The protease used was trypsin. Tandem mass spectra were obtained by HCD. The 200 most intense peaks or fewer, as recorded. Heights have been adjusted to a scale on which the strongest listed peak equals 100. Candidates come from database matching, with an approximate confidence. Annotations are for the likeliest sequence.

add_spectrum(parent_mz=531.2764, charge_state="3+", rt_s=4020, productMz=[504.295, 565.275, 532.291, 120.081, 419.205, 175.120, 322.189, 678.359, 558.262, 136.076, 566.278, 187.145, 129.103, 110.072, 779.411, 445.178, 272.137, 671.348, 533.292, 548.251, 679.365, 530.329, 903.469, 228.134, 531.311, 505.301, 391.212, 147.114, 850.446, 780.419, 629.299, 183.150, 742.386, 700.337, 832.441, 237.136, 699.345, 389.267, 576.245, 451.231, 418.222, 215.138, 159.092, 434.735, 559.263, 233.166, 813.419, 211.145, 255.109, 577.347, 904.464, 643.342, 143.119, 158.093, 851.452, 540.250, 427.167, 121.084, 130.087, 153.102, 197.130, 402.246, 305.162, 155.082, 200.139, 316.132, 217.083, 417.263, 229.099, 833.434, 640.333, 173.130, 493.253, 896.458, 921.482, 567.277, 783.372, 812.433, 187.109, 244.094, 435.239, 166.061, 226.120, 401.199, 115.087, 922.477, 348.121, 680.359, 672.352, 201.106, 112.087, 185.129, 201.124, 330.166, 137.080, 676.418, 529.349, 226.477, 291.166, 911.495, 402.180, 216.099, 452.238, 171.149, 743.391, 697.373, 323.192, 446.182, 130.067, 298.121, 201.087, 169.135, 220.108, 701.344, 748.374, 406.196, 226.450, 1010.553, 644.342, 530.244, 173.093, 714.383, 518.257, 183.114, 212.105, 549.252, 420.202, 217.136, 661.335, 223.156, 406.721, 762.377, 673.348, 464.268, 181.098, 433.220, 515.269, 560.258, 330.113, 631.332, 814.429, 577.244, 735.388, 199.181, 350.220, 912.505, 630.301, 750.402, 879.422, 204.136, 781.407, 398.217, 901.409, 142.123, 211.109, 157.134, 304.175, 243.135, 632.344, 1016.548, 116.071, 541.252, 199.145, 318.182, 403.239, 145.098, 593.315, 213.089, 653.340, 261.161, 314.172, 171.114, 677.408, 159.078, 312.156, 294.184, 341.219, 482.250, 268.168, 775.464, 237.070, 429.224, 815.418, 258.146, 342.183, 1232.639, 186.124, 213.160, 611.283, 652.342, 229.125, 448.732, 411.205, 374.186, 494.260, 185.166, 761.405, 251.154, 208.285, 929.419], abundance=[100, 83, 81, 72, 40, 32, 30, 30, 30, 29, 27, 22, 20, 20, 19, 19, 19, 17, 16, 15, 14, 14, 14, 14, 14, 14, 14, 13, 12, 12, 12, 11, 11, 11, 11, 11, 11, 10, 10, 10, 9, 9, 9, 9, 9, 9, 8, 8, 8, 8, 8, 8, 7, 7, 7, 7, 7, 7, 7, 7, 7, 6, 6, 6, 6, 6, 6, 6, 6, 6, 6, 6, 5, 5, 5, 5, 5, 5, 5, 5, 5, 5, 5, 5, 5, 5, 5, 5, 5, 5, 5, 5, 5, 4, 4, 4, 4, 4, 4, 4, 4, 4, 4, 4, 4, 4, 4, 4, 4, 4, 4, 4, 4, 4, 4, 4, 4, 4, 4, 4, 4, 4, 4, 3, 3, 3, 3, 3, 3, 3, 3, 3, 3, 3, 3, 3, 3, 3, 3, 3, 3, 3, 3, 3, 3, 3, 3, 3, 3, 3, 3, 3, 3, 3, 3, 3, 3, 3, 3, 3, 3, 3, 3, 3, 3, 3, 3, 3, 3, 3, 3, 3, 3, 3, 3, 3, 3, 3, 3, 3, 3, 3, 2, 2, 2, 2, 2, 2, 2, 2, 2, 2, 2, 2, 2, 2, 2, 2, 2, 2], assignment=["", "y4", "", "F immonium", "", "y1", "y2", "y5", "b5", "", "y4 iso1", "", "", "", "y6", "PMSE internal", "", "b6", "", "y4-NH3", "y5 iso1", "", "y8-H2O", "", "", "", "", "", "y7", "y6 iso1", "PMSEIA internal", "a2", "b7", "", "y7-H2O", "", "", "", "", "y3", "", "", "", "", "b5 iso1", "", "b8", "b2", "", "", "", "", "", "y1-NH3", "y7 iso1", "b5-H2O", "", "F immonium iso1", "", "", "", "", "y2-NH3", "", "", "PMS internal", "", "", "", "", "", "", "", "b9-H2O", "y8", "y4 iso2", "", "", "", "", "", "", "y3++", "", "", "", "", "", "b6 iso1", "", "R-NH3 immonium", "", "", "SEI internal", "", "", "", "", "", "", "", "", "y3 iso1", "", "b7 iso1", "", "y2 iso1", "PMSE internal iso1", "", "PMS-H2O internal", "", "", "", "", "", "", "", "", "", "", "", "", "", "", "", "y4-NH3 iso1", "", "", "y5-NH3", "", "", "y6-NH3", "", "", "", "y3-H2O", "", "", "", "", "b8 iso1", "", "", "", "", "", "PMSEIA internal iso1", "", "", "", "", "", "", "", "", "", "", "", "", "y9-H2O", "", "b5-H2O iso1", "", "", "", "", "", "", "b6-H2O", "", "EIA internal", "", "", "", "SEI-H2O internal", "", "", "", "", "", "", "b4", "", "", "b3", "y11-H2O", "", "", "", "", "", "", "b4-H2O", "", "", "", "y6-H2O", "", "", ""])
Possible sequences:
1) LPMSEIAATINEFR (0.99)
Modified residues: none
Elemental formula: C70H114N18O22S
Precursor mass error: -0.1 ppm
Cleavages seen: 12 of 13